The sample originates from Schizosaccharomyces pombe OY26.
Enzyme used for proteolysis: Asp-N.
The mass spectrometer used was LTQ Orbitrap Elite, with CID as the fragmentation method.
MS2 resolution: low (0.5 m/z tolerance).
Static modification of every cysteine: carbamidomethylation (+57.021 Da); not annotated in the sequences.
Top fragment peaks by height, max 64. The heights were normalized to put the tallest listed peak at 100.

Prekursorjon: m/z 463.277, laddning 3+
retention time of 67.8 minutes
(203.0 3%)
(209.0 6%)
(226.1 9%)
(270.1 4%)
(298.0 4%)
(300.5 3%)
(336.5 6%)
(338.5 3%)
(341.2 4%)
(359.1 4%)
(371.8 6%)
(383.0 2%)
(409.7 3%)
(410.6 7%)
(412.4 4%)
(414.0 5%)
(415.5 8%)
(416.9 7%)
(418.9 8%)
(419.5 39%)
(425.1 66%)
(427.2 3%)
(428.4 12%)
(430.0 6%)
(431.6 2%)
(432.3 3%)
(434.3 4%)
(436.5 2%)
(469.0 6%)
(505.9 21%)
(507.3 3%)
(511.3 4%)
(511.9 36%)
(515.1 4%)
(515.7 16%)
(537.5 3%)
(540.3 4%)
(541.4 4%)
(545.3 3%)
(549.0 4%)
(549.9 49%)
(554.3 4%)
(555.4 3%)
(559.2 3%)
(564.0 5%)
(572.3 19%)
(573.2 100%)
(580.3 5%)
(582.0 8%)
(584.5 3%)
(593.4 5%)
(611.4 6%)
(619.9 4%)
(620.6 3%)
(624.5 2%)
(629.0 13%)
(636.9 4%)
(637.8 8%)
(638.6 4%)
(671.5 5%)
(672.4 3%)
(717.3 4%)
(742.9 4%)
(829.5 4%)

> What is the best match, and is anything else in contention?
DKDSLSAVKKLAL (0.99)

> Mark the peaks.
y11^2 at 573.2 | y12^3 at 425.1 | y5 at 572.3 | y10^2 at 515.7 | b12^2 at 629.0 | b2-H2O at 226.1 | y8^2 at 415.5 | y6 at 671.5 | b7 at 717.3 | y8 at 829.5 | y6 13C at 672.4 | b5 at 559.2

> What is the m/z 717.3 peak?
For m/z 717.3, the assignment is b7: the first 7 residues (DKDSLSA), charge 1+.

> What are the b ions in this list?
b5, b7 and b12.

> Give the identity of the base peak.
m/z 573.2 is assigned as y11^2, that is, the last 11 residues (DSLSAVKKLAL), charge 2+.

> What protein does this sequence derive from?
Multifunctional protein ura1 (ura1, Q09794), residues 1585 to 1597.